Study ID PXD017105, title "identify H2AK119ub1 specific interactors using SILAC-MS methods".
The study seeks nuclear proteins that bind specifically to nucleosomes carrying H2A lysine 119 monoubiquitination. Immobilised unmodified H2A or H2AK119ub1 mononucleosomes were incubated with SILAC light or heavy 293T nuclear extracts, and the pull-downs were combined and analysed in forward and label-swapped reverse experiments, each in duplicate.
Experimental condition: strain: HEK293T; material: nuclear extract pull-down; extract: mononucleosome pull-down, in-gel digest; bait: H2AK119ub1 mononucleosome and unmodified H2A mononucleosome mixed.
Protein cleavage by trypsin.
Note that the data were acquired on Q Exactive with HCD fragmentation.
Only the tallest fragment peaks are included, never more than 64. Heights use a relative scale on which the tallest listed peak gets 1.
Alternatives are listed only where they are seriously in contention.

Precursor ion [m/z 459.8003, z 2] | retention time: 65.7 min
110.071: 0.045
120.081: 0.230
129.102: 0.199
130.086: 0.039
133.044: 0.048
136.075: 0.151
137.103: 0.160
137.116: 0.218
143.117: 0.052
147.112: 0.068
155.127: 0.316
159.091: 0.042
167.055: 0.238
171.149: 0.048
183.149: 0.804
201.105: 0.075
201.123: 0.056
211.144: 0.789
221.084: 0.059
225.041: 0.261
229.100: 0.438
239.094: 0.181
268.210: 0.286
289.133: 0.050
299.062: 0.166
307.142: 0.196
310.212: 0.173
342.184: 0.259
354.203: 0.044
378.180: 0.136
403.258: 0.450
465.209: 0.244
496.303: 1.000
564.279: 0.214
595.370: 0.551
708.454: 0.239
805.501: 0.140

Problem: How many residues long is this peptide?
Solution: Number of residues: 8.

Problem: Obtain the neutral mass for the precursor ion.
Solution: In daltons, 917.586, from (m/z − 1.00728) × 2.

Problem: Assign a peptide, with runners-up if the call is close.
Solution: LPLVPMLK(+8) (near certain)

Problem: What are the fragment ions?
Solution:
y1-H2O	137.116
y1	155.127
a2	183.149
internal PM-CO	201.105
b2	211.144
internal PM	229.100
y2	268.210
internal PLV	310.212
internal PML	342.184
y7++	403.258
y4	496.303
y5	595.370
y6	708.454
y7	805.501

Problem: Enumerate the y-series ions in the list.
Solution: y1, y2, y4, y5, y6 and y7.